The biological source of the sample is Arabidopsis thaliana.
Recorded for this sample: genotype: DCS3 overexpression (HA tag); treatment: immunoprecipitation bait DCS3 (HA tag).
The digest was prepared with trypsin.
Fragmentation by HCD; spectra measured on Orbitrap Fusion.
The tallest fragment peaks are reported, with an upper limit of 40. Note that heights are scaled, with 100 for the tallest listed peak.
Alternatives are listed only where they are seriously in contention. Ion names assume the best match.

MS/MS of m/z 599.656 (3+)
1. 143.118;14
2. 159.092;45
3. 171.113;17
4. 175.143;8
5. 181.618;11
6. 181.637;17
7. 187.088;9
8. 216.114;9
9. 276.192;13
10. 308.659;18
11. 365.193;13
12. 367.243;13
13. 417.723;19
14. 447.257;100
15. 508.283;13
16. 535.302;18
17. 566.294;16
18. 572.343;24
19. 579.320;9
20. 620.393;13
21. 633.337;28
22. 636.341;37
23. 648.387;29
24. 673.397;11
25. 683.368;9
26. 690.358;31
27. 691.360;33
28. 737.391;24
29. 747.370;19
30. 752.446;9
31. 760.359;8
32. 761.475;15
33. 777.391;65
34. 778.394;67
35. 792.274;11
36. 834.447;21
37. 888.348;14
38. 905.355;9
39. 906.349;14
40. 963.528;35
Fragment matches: y4 (508.283), y5 (579.320), y6 (636.341), y7 (737.391), y8 (834.447), y8++ (417.723), b2 (171.113), b5 (535.302), b6 (648.387), b7 (761.475), b9 (963.528), y6-CH4SO (572.343), y11-H2O++ (566.294), y13-H2O++ (691.360), a2 (143.118), a6 (620.393), internal-INH (365.193)
Top hit: GLINHLISDPTGATM(+15.99)IK
Confidence: almost certain, 99%
Mods: oxidation on M15
Monoisotopic mass: 1795.9502 Da
Explained intensity: 40%
Order not shown by the fragments: G1-L2, I3-H5, S8-D9, T14-K17